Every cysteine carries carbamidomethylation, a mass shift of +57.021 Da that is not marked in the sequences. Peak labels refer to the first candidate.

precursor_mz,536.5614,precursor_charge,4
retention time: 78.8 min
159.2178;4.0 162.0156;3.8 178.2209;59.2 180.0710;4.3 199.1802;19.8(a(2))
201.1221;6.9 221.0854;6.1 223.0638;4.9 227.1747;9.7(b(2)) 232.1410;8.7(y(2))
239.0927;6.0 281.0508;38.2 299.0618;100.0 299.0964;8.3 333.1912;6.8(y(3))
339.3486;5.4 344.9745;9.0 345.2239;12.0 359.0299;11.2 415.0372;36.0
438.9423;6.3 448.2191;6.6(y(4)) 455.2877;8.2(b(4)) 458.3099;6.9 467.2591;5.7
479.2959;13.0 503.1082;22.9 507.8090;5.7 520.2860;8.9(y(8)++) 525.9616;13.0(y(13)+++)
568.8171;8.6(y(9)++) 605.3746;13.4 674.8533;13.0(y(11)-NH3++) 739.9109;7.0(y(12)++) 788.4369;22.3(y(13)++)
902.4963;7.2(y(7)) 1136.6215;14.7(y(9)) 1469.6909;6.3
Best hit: LLLDIPLQTPHK(+114.04)LVDTGR
Confidence: 99%
Chemical formula: C96H163N27O28
Theoretical neutral mass: 2142.2161 Da
Precursor error: +0.2 ppm
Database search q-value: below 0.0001
Precursor neutral mass: 2142.216 Da

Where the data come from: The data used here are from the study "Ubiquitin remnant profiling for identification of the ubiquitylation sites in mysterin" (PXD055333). Material from Homo sapiens was analysed. Experimental condition: strain: HEK293T; material: cells; genotype: mysterin wild type overexpression; extract: K-ε-GG ubiquitin remnant peptide enrichment. Proteins were cut into peptides with trypsin. Which instrument and fragmentation? Orbitrap Fusion Lumos and HCD.